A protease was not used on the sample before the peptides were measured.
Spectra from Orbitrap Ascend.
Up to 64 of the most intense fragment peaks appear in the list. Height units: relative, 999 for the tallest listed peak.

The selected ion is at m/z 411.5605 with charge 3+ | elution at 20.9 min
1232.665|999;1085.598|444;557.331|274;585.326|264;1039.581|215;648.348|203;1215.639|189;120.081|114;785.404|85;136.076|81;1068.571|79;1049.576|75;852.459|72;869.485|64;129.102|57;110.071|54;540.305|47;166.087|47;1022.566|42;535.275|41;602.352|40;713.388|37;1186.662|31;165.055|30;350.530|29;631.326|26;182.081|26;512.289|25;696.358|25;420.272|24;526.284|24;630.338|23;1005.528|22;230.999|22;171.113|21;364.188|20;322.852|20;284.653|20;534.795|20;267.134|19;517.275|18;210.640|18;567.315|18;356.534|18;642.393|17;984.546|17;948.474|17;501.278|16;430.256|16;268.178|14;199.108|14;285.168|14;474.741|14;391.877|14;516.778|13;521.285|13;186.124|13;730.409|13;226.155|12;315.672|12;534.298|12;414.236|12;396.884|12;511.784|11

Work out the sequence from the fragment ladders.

The precursor, m/z 411.5605 with charge state 3+, has neutral mass 1231.660 Da.

Stepping through the y ions from the C-terminus, beginning from water plus a proton (19.018):
y1 166.087: +147.069 = F
y2 267.134: +101.047 = T
y3 364.188: +97.054 = P
y5 648.348: +284.160 = a gap that may be Q + R (this step gives no order)
y6 785.404: +137.056 = H
y7 948.474: +163.070 = Y
Last y -> MH+ (whole peptide): 284.19 = a gap that may be K + R (this step gives no order)

The b series is read from the N-terminus and starts from a proton (1.007):
b? 585.326: +584.319 = a gap, not read here
b? 713.388: +128.062 = Q
b? 869.485: +156.097 = R
The gap from the last b ion to the whole peptide (MH+, less water) is 345.17, which corresponds to a gap, not read here

The steps fix <gap 284.19>YHQRPTF, where a mass stands for residues that they leave open.

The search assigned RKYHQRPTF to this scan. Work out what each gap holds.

RK weighs 284.196, for the gap of 284.19.
Whole peptide: calculated 1231.657 Da, measured 1231.660.

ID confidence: 99%
Annotation: 1232.665 -> parent; 557.331 -> a(4); 585.326 -> b(4); 648.348 -> y(5); 120.081 -> imm. F; 785.404 -> y(6); 136.076 -> imm. Y; 1049.576 -> b(8)-18; 852.459 -> b(6)-17; 869.485 -> b(6); 110.071 -> imm. H; 166.087 -> y(1); 713.388 -> b(5); 631.326 -> y(5)-17; 696.358 -> b(5)-17; 420.272 -> a(3); 630.338 -> y(5)-18; 364.188 -> y(3); 284.653 -> b(4)-17^2; 267.134 -> y(2); 567.315 -> b(4)-18; 948.474 -> y(7); 430.256 -> b(3)-18; 268.178 -> b(2)-17; 474.741 -> y(7)^2; 315.672 -> y(5)-18^2; 534.298 -> b(8)^2